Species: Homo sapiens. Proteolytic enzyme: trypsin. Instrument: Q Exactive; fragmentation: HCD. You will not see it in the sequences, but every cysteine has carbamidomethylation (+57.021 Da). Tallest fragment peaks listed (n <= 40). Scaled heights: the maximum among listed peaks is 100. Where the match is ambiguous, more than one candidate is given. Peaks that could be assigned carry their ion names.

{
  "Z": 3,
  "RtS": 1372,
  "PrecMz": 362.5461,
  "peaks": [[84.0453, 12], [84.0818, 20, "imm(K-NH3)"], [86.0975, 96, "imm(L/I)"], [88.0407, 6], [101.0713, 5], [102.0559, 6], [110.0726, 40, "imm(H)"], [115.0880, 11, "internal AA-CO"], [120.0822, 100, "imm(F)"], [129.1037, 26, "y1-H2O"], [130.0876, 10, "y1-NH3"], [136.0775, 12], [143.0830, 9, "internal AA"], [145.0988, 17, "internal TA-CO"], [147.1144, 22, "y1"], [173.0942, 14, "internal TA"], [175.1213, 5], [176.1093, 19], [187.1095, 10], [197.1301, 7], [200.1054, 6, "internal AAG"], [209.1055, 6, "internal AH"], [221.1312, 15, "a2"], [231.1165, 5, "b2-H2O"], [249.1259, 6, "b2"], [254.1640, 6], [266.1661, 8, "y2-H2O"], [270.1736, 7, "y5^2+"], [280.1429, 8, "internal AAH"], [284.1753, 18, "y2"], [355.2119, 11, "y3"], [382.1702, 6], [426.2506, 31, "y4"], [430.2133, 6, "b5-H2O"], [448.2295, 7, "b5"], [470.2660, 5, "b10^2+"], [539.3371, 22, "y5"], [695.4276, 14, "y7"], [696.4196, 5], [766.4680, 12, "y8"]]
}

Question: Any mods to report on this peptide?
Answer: None to report.

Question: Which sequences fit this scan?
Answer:
#1 FTAAGVLAAHK | confident, 99%

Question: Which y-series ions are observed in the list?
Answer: y1, y2, y3, y4, y5, y7 and y8.

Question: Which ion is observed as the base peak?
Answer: Peak at m/z 120.0822, assigned imm(F): the immonium ion of phenylalanine.

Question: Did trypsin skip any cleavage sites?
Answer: No, none.

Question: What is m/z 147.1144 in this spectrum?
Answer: Identity of m/z 147.1144: y1 - the last residue (K), charge 1+.